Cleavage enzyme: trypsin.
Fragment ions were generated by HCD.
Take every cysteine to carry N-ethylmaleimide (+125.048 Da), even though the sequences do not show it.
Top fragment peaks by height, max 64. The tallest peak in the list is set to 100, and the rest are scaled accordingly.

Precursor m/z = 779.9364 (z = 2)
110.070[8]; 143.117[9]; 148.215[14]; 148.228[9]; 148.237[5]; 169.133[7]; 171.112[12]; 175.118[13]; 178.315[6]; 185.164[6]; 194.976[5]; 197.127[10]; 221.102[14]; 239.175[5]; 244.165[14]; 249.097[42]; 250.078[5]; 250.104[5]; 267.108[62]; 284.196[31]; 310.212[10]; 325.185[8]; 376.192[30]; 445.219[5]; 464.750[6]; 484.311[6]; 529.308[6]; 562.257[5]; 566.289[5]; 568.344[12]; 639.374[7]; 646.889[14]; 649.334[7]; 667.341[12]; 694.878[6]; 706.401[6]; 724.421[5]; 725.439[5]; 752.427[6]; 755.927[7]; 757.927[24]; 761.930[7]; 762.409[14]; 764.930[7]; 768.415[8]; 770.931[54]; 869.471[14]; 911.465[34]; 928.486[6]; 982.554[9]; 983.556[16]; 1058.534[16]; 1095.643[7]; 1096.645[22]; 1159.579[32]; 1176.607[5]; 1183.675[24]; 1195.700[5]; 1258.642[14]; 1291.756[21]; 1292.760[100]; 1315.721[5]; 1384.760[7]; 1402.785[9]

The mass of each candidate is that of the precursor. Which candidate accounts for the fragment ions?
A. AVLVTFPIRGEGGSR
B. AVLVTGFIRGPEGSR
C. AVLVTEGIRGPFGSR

The answer is A, AVLVTFPIRGEGGSR.

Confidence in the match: 0.99
Peak identities:
- 143.117: a2
- 171.112: b2
- 175.118: y1
- 284.196: b3
- 376.192: y4
- 464.750: y9(2+)
- 484.311: b5
- 562.257: y6
- 694.878: y13(2+)
- 770.931: prec-H2O(2+)
- 911.465: y9-NH3
- 928.486: y9
- 1058.534: y10-NH3
- 1159.579: y11-NH3
- 1176.607: y11
- 1183.675: b11
- 1258.642: y12-NH3
- 1384.760: b14